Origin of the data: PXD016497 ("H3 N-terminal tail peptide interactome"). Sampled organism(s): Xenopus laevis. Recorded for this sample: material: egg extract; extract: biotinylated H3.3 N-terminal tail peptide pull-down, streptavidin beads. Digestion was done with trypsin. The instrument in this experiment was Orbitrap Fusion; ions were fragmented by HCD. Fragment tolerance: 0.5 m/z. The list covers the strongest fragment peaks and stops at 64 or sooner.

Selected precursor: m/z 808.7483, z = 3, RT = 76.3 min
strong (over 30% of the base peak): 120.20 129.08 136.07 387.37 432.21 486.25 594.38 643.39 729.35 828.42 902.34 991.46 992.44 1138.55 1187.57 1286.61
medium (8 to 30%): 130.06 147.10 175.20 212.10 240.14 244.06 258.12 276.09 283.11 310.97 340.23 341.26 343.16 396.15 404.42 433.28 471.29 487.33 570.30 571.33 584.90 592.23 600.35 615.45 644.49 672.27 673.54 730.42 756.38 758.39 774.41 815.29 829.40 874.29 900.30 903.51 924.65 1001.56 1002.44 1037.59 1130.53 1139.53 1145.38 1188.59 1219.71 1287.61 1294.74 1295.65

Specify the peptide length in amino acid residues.
A total of 21 residues.

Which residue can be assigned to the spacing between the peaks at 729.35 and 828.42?
A difference of 99.07 is observed; it matches valine (V), residue mass 99.07.

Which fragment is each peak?
y_1 +K = 147.10, y_2 +E = 276.09, y_4 +PL = 486.25, y_5 +E = 615.45, y_6 +N = 729.35, y_7 +V = 828.42, y_8 +Y = 991.46, y_9 +F = 1138.55, y_11 +GV = 1294.74, b_4 = 432.21, b_6 +PN = 643.39, b_7 +M = 774.41, b_8 +Q = 902.34, b_9 +V = 1001.56, b_10 +E = 1130.53, b_11 +G = 1187.57, b_11(2+) = 594.38, b_12 +V = 1286.61, y_1-H2O = 129.08, y_2-H2O = 258.12, y_18-H2O(2+) = 1037.59, b_7-H2O = 756.38, imm F = 120.20, imm Y = 136.07, y_4+i = 487.33, b_6+i = 644.49, y_6+i = 730.42, y_7+i = 829.40, b_8+i = 903.51, y_8+i = 992.44, b_9+i = 1002.44, b_11+i = 1188.59, b_12+i = 1287.61, y_11+i = 1295.65

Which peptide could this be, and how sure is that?
KGFVPNMQVEGVFYVNEPLEK - near certain

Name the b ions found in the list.
b4, b6, b7, b8, b9, b10, b11 and b12.

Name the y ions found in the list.
y1, y2, y4, y5, y6, y7, y8, y9 and y11.